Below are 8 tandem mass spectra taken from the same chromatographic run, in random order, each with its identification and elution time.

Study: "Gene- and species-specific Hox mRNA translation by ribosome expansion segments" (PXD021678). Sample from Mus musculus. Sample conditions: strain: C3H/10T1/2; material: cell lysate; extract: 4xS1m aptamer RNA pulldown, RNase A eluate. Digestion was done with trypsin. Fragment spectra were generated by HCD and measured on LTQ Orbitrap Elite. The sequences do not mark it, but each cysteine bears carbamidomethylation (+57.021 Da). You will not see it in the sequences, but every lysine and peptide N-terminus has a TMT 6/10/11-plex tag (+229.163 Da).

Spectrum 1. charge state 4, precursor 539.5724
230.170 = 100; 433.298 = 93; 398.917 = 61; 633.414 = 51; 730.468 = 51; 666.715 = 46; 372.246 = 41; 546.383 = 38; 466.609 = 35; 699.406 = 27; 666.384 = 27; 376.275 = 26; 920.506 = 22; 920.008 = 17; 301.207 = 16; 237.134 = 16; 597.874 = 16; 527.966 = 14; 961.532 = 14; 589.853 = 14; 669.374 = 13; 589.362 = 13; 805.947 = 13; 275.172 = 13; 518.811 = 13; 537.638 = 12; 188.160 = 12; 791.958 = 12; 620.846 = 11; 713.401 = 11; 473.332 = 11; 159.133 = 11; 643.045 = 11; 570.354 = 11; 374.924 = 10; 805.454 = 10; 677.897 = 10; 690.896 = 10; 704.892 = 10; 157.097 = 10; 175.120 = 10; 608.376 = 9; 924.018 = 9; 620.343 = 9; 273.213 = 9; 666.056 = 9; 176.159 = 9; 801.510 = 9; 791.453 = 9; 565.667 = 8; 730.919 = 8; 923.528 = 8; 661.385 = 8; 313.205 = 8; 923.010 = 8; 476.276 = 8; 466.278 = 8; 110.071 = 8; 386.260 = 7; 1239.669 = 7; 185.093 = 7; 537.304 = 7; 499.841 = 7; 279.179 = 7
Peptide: AAPRPKDCAPSLGK - 0.99
Peak identities:
230.170 = 100 = whole tag; 433.298 = 93 = y2; 398.917 = 61 = b7^3+; 633.414 = 51 = y4; 730.468 = 51 = y5; 666.715 = 46 = n/a; 372.246 = 41 = b2; 546.383 = 38 = y3; 466.609 = 35 = n/a; 699.406 = 27 = n/a; 666.384 = 27 = n/a; 376.275 = 26 = y1; 920.506 = 22 = n/a; 920.008 = 17 = n/a; 301.207 = 16 = b1; 237.134 = 16 = n/a; 597.874 = 16 = b7^2+; 527.966 = 14 = n/a; 961.532 = 14 = y7; 589.853 = 14 = n/a; 669.374 = 13 = b8-17^2+; 589.362 = 13 = b7-17^2+; 805.947 = 13 = n/a; 275.172 = 13 = n/a; 518.811 = 13 = n/a; 537.638 = 12 = b11^3+ isotope; 188.160 = 12 = n/a; 791.958 = 12 = n/a; 620.846 = 11 = n/a; 713.401 = 11 = b9^2+; 473.332 = 11 = n/a; 159.133 = 11 = n/a; 643.045 = 11 = n/a; 570.354 = 11 = n/a; 374.924 = 10 = n/a; 805.454 = 10 = b11^2+; 677.897 = 10 = b8^2+; 690.896 = 10 = n/a; 704.892 = 10 = b9-17^2+; 157.097 = 10 = internal-PS-28; 175.120 = 10 = n/a; 608.376 = 9 = b4-17; 924.018 = 9 = n/a; 620.343 = 9 = n/a; 273.213 = 9 = a1; 666.056 = 9 = n/a; 176.159 = 9 = n/a; 801.510 = 9 = y6; 791.453 = 9 = n/a; 565.667 = 8 = n/a; 730.919 = 8 = n/a; 923.528 = 8 = n/a; 661.385 = 8 = n/a; 313.205 = 8 = b4^2+; 923.010 = 8 = n/a; 476.276 = 8 = n/a; 466.278 = 8 = n/a; 110.071 = 8 = n/a; 386.260 = 7 = n/a; 1239.669 = 7 = n/a; 185.093 = 7 = internal-PS; 537.304 = 7 = b11^3+; 499.841 = 7 = n/a; 279.179 = 7 = n/a
tR = 126.8 min

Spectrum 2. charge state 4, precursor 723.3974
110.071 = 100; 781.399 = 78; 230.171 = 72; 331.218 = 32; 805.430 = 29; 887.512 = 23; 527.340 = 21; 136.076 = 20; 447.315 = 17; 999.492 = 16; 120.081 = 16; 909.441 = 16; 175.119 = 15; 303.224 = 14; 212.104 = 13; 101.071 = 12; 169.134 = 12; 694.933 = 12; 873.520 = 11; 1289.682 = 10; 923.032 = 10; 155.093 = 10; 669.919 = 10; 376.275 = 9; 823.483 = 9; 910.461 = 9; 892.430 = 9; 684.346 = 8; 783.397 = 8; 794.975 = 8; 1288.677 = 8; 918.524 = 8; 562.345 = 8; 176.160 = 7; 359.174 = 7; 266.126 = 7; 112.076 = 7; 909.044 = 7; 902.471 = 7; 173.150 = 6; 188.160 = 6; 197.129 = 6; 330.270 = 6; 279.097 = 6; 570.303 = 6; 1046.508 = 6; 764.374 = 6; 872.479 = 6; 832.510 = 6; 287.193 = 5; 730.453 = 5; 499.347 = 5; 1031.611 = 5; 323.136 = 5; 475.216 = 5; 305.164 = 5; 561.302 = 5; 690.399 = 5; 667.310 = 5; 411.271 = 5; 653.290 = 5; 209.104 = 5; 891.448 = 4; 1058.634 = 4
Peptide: TPVYDLLKAEGQAHQPNFTFR - 0.99
Peak identities:
110.071 = 100 = Imm-H; 781.399 = 78 = y6; 230.171 = 72 = whole tag; 331.218 = 32 = b1; 805.430 = 29 = b5; 887.512 = 23 = b12^2+; 527.340 = 21 = b3; 136.076 = 20 = Imm-Y; 447.315 = 17 = n/a; 999.492 = 16 = n/a; 120.081 = 16 = Imm-F; 909.441 = 16 = n/a; 175.119 = 15 = y1; 303.224 = 14 = a1; 212.104 = 13 = internal-PN; 101.071 = 12 = Imm-Q; 169.134 = 12 = internal-PV-28; 694.933 = 12 = b8^2+; 873.520 = 11 = n/a; 1289.682 = 10 = n/a; 923.032 = 10 = b13^2+; 155.093 = 10 = n/a; 669.919 = 10 = n/a; 376.275 = 9 = n/a; 823.483 = 9 = b11^2+; 910.461 = 9 = n/a; 892.430 = 9 = y7-17; 684.346 = 8 = y5; 783.397 = 8 = n/a; 794.975 = 8 = b10^2+; 1288.677 = 8 = n/a; 918.524 = 8 = b6; 562.345 = 8 = n/a; 176.160 = 7 = n/a; 359.174 = 7 = internal-PNF; 266.126 = 7 = internal-HQ; 112.076 = 7 = n/a; 909.044 = 7 = n/a; 902.471 = 7 = n/a; 173.150 = 6 = n/a; 188.160 = 6 = n/a; 197.129 = 6 = internal-PV; 330.270 = 6 = n/a; 279.097 = 6 = internal-YD; 570.303 = 6 = y4; 1046.508 = 6 = y8; 764.374 = 6 = y6-17; 872.479 = 6 = n/a; 832.510 = 6 = n/a; 287.193 = 5 = n/a; 730.453 = 5 = b9^2+; 499.347 = 5 = a3; 1031.611 = 5 = b7; 323.136 = 5 = n/a; 475.216 = 5 = internal-PVYD; 305.164 = 5 = y2-17; 561.302 = 5 = n/a; 690.399 = 5 = b4; 667.310 = 5 = n/a; 411.271 = 5 = n/a; 653.290 = 5 = n/a; 209.104 = 5 = internal-AH; 891.448 = 4 = y7-18; 1058.634 = 4 = n/a
tR = 173.5 min

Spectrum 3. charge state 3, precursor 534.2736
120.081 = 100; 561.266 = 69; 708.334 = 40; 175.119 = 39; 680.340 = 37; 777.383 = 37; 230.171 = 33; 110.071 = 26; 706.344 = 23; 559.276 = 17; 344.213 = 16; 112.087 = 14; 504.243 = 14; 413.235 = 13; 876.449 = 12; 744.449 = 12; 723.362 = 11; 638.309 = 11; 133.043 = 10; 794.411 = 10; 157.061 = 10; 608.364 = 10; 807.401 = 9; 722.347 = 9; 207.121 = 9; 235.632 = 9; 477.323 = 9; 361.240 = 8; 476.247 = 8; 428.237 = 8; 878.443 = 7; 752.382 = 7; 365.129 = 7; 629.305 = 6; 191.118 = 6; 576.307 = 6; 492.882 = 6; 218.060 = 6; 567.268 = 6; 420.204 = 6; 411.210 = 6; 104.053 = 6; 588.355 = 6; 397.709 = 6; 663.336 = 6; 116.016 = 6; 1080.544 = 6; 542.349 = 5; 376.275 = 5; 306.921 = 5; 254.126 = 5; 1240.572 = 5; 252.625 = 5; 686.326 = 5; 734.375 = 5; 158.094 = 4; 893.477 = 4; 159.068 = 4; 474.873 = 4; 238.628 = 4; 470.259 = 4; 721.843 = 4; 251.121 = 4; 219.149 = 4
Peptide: NCGFVAFMNRR - 0.99
Peak identities:
120.081 = 100 = Imm-F; 561.266 = 69 = b3; 708.334 = 40 = b4; 175.119 = 39 = y1; 680.340 = 37 = a4; 777.383 = 37 = y6-17; 230.171 = 33 = whole tag; 110.071 = 26 = n/a; 706.344 = 23 = y5-17; 559.276 = 17 = y4-17; 344.213 = 16 = b1; 112.087 = 14 = Imm-R-17; 504.243 = 14 = b2; 413.235 = 13 = n/a; 876.449 = 12 = y7-17; 744.449 = 12 = n/a; 723.362 = 11 = n/a; 638.309 = 11 = n/a; 133.043 = 10 = Imm-C(cam); 794.411 = 10 = y6; 157.061 = 10 = n/a; 608.364 = 10 = n/a; 807.401 = 9 = b5; 722.347 = 9 = n/a; 207.121 = 9 = n/a; 235.632 = 9 = n/a; 477.323 = 9 = n/a; 361.240 = 8 = n/a; 476.247 = 8 = a2; 428.237 = 8 = y3-17; 878.443 = 7 = b6; 752.382 = 7 = n/a; 365.129 = 7 = internal-CGF; 629.305 = 6 = y10^2+; 191.118 = 6 = n/a; 576.307 = 6 = y4; 492.882 = 6 = n/a; 218.060 = 6 = internal-CG; 567.268 = 6 = n/a; 420.204 = 6 = n/a; 411.210 = 6 = n/a; 104.053 = 6 = Imm-M; 588.355 = 6 = n/a; 397.709 = 6 = y6^2+; 663.336 = 6 = n/a; 116.016 = 6 = n/a; 1080.544 = 6 = y9-17; 542.349 = 5 = n/a; 376.275 = 5 = n/a; 306.921 = 5 = n/a; 254.126 = 5 = n/a; 1240.572 = 5 = y10-17; 252.625 = 5 = n/a; 686.326 = 5 = n/a; 734.375 = 5 = n/a; 158.094 = 4 = y1-17; 893.477 = 4 = y7; 159.068 = 4 = n/a; 474.873 = 4 = n/a; 238.628 = 4 = n/a; 470.259 = 4 = n/a; 721.843 = 4 = n/a; 251.121 = 4 = n/a; 219.149 = 4 = n/a
tR = 146.7 min

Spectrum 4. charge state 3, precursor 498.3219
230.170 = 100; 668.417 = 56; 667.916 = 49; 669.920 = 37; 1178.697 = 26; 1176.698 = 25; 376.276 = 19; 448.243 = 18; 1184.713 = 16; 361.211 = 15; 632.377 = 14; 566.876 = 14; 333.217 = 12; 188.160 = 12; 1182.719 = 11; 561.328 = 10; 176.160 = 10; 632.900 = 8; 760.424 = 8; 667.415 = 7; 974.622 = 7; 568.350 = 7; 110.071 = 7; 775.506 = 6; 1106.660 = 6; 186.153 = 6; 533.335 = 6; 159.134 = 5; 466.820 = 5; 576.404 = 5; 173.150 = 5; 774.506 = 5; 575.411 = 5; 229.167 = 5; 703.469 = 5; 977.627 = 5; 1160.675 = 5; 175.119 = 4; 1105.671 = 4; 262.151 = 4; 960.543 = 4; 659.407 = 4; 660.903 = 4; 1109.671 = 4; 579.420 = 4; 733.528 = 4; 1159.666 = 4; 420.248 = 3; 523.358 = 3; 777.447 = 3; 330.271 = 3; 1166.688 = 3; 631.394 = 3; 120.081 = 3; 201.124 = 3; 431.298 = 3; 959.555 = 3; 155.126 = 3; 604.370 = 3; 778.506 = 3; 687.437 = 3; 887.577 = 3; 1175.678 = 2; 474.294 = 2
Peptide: MSLAQKK - 0.99
Peak identities:
230.170 = 100 = whole tag; 668.417 = 56 = n/a; 667.916 = 49 = n/a; 669.920 = 37 = n/a; 1178.697 = 26 = n/a; 1176.698 = 25 = n/a; 376.276 = 19 = y1; 448.243 = 18 = b2; 1184.713 = 16 = n/a; 361.211 = 15 = b1; 632.377 = 14 = n/a; 566.876 = 14 = y6^2+; 333.217 = 12 = a1; 188.160 = 12 = n/a; 1182.719 = 11 = n/a; 561.328 = 10 = b3; 176.160 = 10 = n/a; 632.900 = 8 = n/a; 760.424 = 8 = b5; 667.415 = 7 = n/a; 974.622 = 7 = n/a; 568.350 = 7 = n/a; 110.071 = 7 = n/a; 775.506 = 6 = n/a; 1106.660 = 6 = n/a; 186.153 = 6 = n/a; 533.335 = 6 = a3; 159.134 = 5 = n/a; 466.820 = 5 = y4^2+; 576.404 = 5 = n/a; 173.150 = 5 = n/a; 774.506 = 5 = n/a; 575.411 = 5 = n/a; 229.167 = 5 = n/a; 703.469 = 5 = n/a; 977.627 = 5 = n/a; 1160.675 = 5 = n/a; 175.119 = 4 = n/a; 1105.671 = 4 = n/a; 262.151 = 4 = n/a; 960.543 = 4 = n/a; 659.407 = 4 = n/a; 660.903 = 4 = n/a; 1109.671 = 4 = n/a; 579.420 = 4 = n/a; 733.528 = 4 = y2; 1159.666 = 4 = n/a; 420.248 = 3 = a2; 523.358 = 3 = y5^2+; 777.447 = 3 = n/a; 330.271 = 3 = n/a; 1166.688 = 3 = n/a; 631.394 = 3 = n/a; 120.081 = 3 = n/a; 201.124 = 3 = n/a; 431.298 = 3 = y3^2+; 959.555 = 3 = n/a; 155.126 = 3 = n/a; 604.370 = 3 = n/a; 778.506 = 3 = n/a; 687.437 = 3 = n/a; 887.577 = 3 = n/a; 1175.678 = 2 = n/a; 474.294 = 2 = n/a
tR = 129.5 min

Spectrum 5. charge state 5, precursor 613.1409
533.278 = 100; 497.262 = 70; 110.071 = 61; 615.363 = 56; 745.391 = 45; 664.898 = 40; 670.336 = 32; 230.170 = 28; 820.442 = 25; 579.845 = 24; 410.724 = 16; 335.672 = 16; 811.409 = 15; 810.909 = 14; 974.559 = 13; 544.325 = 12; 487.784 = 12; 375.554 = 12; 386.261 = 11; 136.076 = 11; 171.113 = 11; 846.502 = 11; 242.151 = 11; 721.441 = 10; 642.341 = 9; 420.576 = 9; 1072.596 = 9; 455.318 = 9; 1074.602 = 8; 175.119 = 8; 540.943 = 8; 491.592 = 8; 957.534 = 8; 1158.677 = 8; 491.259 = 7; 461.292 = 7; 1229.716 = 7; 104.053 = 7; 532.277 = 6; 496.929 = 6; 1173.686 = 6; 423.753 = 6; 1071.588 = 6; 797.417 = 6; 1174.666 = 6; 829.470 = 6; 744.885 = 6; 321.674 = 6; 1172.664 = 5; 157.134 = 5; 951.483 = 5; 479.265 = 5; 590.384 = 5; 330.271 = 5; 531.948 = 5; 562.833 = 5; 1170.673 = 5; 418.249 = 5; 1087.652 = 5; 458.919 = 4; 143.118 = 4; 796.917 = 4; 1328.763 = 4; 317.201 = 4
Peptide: STDHPKYSDMIVAAIQAEKNR - 0.99
Peak identities:
533.278 = 100 = b3; 497.262 = 70 = b9^3+; 110.071 = 61 = Imm-H; 615.363 = 56 = y9^2+; 745.391 = 45 = b9^2+; 664.898 = 40 = y10^2+; 670.336 = 32 = b4; 230.170 = 28 = whole tag; 820.442 = 25 = internal-PKYSD; 579.845 = 24 = y8^2+; 410.724 = 16 = n/a; 335.672 = 16 = b4^2+; 811.409 = 15 = b10^2+ isotope; 810.909 = 14 = b10^2+; 974.559 = 13 = y6; 544.325 = 12 = y7^2+; 487.784 = 12 = y6^2+; 375.554 = 12 = b6^3+; 386.261 = 11 = n/a; 136.076 = 11 = Imm-Y; 171.113 = 11 = internal-VA; 846.502 = 11 = y5; 242.151 = 11 = internal-IQ; 721.441 = 10 = y11^2+; 642.341 = 9 = a4; 420.576 = 9 = n/a; 1072.596 = 9 = n/a; 455.318 = 9 = internal-PK; 1074.602 = 8 = n/a; 175.119 = 8 = y1; 540.943 = 8 = b10^3+; 491.592 = 8 = n/a; 957.534 = 8 = y6-17; 1158.677 = 8 = y8; 491.259 = 7 = n/a; 461.292 = 7 = n/a; 1229.716 = 7 = y9; 104.053 = 7 = Imm-M; 532.277 = 6 = n/a; 496.929 = 6 = n/a; 1173.686 = 6 = n/a; 423.753 = 6 = y5^2+; 1071.588 = 6 = n/a; 797.417 = 6 = n/a; 1174.666 = 6 = n/a; 829.470 = 6 = y5-17; 744.885 = 6 = n/a; 321.674 = 6 = n/a; 1172.664 = 5 = n/a; 157.134 = 5 = n/a; 951.483 = 5 = internal-PKYSDM; 479.265 = 5 = y6-17^2+; 590.384 = 5 = n/a; 330.271 = 5 = n/a; 531.948 = 5 = n/a; 562.833 = 5 = b6^2+; 1170.673 = 5 = n/a; 418.249 = 5 = b2; 1087.652 = 5 = y7; 458.919 = 4 = b8^3+; 143.118 = 4 = internal-VA-28; 796.917 = 4 = n/a; 1328.763 = 4 = n/a; 317.201 = 4 = b1
tR = 158.9 min

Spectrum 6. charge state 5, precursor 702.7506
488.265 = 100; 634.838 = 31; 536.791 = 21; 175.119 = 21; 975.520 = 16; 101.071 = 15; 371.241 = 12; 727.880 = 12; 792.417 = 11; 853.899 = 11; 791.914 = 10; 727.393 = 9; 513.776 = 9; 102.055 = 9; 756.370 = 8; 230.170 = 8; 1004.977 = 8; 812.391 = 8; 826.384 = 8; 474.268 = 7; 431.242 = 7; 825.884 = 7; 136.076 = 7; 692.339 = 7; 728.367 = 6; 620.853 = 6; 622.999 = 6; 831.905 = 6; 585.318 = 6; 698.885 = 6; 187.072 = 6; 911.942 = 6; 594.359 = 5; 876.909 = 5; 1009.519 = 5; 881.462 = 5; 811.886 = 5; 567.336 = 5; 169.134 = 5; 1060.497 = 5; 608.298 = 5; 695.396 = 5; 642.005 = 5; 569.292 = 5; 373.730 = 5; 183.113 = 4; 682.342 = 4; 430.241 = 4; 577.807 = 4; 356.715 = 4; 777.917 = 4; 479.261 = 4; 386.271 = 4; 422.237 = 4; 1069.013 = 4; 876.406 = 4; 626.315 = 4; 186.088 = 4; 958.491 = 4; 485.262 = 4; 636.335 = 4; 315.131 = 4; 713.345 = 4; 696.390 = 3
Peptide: RPQYSNPPVQGEVMENADNQGAGEQGRPVR - 0.99
Peak identities:
488.265 = 100 = b6^2+; 634.838 = 31 = n/a; 536.791 = 21 = b7^2+; 175.119 = 21 = y1; 975.520 = 16 = b6; 101.071 = 15 = Imm-Q; 371.241 = 12 = y3; 727.880 = 12 = n/a; 792.417 = 11 = b12^2+ isotope; 853.899 = 11 = n/a; 791.914 = 10 = b12^2+; 727.393 = 9 = b11^2+; 513.776 = 9 = y10^2+; 102.055 = 9 = Imm-E; 756.370 = 8 = n/a; 230.170 = 8 = whole tag; 1004.977 = 8 = n/a; 812.391 = 8 = n/a; 826.384 = 8 = n/a; 474.268 = 7 = n/a; 431.242 = 7 = b5^2+; 825.884 = 7 = n/a; 136.076 = 7 = Imm-Y; 692.339 = 7 = y13^2+; 728.367 = 6 = n/a; 620.853 = 6 = n/a; 622.999 = 6 = n/a; 831.905 = 6 = n/a; 585.318 = 6 = b8^2+; 698.885 = 6 = b10^2+; 187.072 = 6 = internal-GE; 911.942 = 6 = n/a; 594.359 = 5 = b3-17; 876.909 = 5 = n/a; 1009.519 = 5 = y10-17; 881.462 = 5 = y8-17; 811.886 = 5 = n/a; 567.336 = 5 = y5-17; 169.134 = 5 = n/a; 1060.497 = 5 = n/a; 608.298 = 5 = n/a; 695.396 = 5 = y6-17; 642.005 = 5 = n/a; 569.292 = 5 = y11-17^2+; 373.730 = 5 = n/a; 183.113 = 4 = n/a; 682.342 = 4 = n/a; 430.241 = 4 = n/a; 577.807 = 4 = y11^2+; 356.715 = 4 = y6^2+; 777.917 = 4 = n/a; 479.261 = 4 = b6-18^2+; 386.271 = 4 = b1; 422.237 = 4 = b5-18^2+; 1069.013 = 4 = n/a; 876.406 = 4 = n/a; 626.315 = 4 = y12-17^2+; 186.088 = 4 = internal-QG; 958.491 = 4 = b6-17; 485.262 = 4 = y9^2+; 636.335 = 4 = n/a; 315.131 = 4 = internal-QGE; 713.345 = 4 = n/a; 696.390 = 3 = n/a
tR = 115.7 min

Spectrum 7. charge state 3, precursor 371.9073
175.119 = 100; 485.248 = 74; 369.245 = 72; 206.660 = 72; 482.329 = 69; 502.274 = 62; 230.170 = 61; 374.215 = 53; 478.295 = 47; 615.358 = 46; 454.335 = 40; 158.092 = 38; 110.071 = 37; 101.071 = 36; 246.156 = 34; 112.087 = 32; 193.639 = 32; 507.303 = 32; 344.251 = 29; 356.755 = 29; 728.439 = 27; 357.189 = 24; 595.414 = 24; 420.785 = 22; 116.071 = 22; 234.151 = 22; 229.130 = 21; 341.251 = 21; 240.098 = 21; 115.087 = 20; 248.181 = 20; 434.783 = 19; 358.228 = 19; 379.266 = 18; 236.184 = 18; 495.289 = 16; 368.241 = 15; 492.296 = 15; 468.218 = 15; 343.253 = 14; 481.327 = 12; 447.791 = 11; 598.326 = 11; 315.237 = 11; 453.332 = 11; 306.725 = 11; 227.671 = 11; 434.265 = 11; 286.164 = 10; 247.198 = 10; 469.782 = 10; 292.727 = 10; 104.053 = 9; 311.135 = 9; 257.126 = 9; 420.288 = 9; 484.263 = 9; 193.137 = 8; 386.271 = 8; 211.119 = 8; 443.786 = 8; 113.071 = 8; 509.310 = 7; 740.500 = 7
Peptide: RILQQAR - 0.99
Peak identities:
175.119 = 100 = y1; 485.248 = 74 = y4-17; 369.245 = 72 = n/a; 206.660 = 72 = n/a; 482.329 = 69 = b2-17; 502.274 = 62 = y4; 230.170 = 61 = whole tag; 374.215 = 53 = y3; 478.295 = 47 = n/a; 615.358 = 46 = y5; 454.335 = 40 = n/a; 158.092 = 38 = y1-17; 110.071 = 37 = n/a; 101.071 = 36 = Imm-Q; 246.156 = 34 = y2; 112.087 = 32 = Imm-R-17; 193.639 = 32 = b1^2+; 507.303 = 32 = n/a; 344.251 = 29 = n/a; 356.755 = 29 = n/a; 728.439 = 27 = y6; 357.189 = 24 = y3-17; 595.414 = 24 = b3-17; 420.785 = 22 = n/a; 116.071 = 22 = n/a; 234.151 = 22 = n/a; 229.130 = 21 = y2-17; 341.251 = 21 = n/a; 240.098 = 21 = n/a; 115.087 = 20 = n/a; 248.181 = 20 = n/a; 434.783 = 19 = b5^2+; 358.228 = 19 = n/a; 379.266 = 18 = n/a; 236.184 = 18 = n/a; 495.289 = 16 = n/a; 368.241 = 15 = n/a; 492.296 = 15 = n/a; 468.218 = 15 = n/a; 343.253 = 14 = n/a; 481.327 = 12 = n/a; 447.791 = 11 = n/a; 598.326 = 11 = y5-17; 315.237 = 11 = n/a; 453.332 = 11 = n/a; 306.725 = 11 = b3^2+; 227.671 = 11 = n/a; 434.265 = 11 = n/a; 286.164 = 10 = n/a; 247.198 = 10 = n/a; 469.782 = 10 = n/a; 292.727 = 10 = n/a; 104.053 = 9 = n/a; 311.135 = 9 = n/a; 257.126 = 9 = internal-QQ; 420.288 = 9 = n/a; 484.263 = 9 = y4-18; 193.137 = 8 = n/a; 386.271 = 8 = b1; 211.119 = 8 = n/a; 443.786 = 8 = n/a; 113.071 = 8 = n/a; 509.310 = 7 = n/a; 740.500 = 7 = b4
tR = 113.4 min

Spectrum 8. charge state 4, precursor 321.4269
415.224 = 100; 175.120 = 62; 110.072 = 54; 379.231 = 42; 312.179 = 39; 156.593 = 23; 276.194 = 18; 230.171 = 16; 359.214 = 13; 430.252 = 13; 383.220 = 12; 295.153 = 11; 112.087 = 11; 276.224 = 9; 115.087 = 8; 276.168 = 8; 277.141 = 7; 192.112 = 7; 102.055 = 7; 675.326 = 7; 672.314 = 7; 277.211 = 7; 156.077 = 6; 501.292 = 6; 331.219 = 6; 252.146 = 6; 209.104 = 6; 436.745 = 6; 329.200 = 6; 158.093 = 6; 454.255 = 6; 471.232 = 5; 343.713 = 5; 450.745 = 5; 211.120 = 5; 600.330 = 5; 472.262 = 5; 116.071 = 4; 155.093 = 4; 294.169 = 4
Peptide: EAARGDAAHR - 0.99
Peak identities:
415.224 = 100 = b6^2+; 175.120 = 62 = y1; 110.072 = 54 = Imm-H; 379.231 = 42 = n/a; 312.179 = 39 = y2; 156.593 = 23 = y2^2+; 276.194 = 18 = n/a; 230.171 = 16 = whole tag; 359.214 = 13 = b1; 430.252 = 13 = b2; 383.220 = 12 = y3; 295.153 = 11 = y2-17; 112.087 = 11 = Imm-R-17; 276.224 = 9 = n/a; 115.087 = 8 = n/a; 276.168 = 8 = n/a; 277.141 = 7 = n/a; 192.112 = 7 = y3^2+; 102.055 = 7 = Imm-E; 675.326 = 7 = n/a; 672.314 = 7 = n/a; 277.211 = 7 = n/a; 156.077 = 6 = n/a; 501.292 = 6 = b3; 331.219 = 6 = a1; 252.146 = 6 = n/a; 209.104 = 6 = internal-AH; 436.745 = 6 = n/a; 329.200 = 6 = b4^2+; 158.093 = 6 = y1-17; 454.255 = 6 = y4; 471.232 = 5 = n/a; 343.713 = 5 = n/a; 450.745 = 5 = b7^2+; 211.120 = 5 = n/a; 600.330 = 5 = n/a; 472.262 = 5 = n/a; 116.071 = 4 = n/a; 155.093 = 4 = n/a; 294.169 = 4 = y2-18
tR = 93.8 min